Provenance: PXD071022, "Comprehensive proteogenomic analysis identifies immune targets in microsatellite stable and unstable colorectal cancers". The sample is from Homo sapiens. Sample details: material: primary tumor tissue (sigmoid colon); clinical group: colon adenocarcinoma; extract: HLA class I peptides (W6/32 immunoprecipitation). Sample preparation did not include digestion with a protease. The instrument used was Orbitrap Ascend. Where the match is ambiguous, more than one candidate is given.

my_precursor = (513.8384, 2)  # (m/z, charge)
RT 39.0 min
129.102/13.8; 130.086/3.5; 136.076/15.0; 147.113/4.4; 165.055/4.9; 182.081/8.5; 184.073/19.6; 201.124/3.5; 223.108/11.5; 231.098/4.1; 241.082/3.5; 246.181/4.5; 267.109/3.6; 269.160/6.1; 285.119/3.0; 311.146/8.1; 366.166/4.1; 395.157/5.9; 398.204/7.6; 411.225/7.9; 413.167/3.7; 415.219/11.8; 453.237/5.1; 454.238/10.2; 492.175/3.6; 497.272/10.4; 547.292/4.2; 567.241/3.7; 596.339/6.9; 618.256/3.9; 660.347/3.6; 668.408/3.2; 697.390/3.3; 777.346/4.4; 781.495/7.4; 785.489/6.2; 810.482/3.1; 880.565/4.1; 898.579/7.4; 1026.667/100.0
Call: KLQQGILVK (highly likely, 90%)
Modified residues: none
Calculated mass: 1025.6597 Da
Intensity explained: 46%
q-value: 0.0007
Source protein: Nuclear body protein SP140 (SP140, Q13342)
Residues: 605-613
Observed mass: 1025.662 Da
Order taken from the database: Q3-I6
Peak annotations: 129.102 is y1-H2O, 130.086 is y1-NH3, 147.113 is y1, 246.181 is y2, 269.160 is b5-H2O 2+, 668.408 is b6, 781.495 is b7, 785.489 is y7, 880.565 is b8, 898.579 is y8, 1026.667 is precursor